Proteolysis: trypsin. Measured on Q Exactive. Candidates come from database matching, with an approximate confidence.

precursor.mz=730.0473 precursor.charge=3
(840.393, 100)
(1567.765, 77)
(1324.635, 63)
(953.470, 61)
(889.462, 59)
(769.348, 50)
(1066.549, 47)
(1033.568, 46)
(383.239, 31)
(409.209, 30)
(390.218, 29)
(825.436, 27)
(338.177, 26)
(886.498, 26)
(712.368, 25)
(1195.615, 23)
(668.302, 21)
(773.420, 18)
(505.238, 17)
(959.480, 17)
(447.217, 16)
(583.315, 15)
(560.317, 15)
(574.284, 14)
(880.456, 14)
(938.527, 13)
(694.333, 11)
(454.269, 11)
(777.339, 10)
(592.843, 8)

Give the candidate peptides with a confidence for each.
[Gln->pyro-Glu]-QSLVPLGSVEELLATYDSQR
Confidence: 0.99
Close rivals: none

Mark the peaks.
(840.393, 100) y7
(1567.765, 77) y14
(1324.635, 63) y11
(953.470, 61) y8
(889.462, 59) y16^2
(769.348, 50) y6
(1066.549, 47) y9
(1033.568, 46) none
(383.239, 31) none
(409.209, 30) none
(390.218, 29) none
(825.436, 27) none
(338.177, 26) none
(886.498, 26) none
(712.368, 25) y12^2
(1195.615, 23) y10
(668.302, 21) y5
(773.420, 18) none
(505.238, 17) y4
(959.480, 17) none
(447.217, 16) none
(583.315, 15) PLGSVE internal
(560.317, 15) none
(574.284, 14) none
(880.456, 14) y16-H2O^2
(938.527, 13) none
(694.333, 11) none
(454.269, 11) PLGSV internal
(777.339, 10) none
(592.843, 8) none

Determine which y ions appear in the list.
y4, y5, y6, y7, y8, y9, y10, y11, y12, y14 and y16.

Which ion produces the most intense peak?
The ion observed at m/z 840.393 is y7. It represents the last 7 residues (ATYDSQR), charge 1+.

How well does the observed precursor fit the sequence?
Computed m/z 730.0426, giving +6.5 ppm error.